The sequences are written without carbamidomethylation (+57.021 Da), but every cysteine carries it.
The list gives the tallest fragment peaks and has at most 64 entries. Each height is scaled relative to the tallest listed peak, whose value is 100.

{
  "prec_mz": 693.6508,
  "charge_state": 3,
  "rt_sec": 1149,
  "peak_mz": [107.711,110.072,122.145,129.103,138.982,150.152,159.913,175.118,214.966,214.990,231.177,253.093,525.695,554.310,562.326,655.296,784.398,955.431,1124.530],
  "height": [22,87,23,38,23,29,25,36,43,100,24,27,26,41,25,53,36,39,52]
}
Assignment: HDTSTLANDPNETELHER (confidence 90%)
Molecular formula: C84H131N27O35 | Calculated mass: 2077.9301 Da | Explained intensity: 44% | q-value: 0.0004 | Order not shown by the fragments: H1-D2, T3-L6, A7-D9, P10-E12, T13-E14, L15-E17
Fragment annotation: y1 at 175.118, y4 at 554.310, y6 at 784.398, y9 at 1124.530, b2 at 253.093, b6 at 655.296, Imm-H at 110.072

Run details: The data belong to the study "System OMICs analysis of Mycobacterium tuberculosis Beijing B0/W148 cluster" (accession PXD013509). The analysed material came from Mycobacterium tuberculosis. Protease for the digest: trypsin. MS/MS acquired on Q Exactive.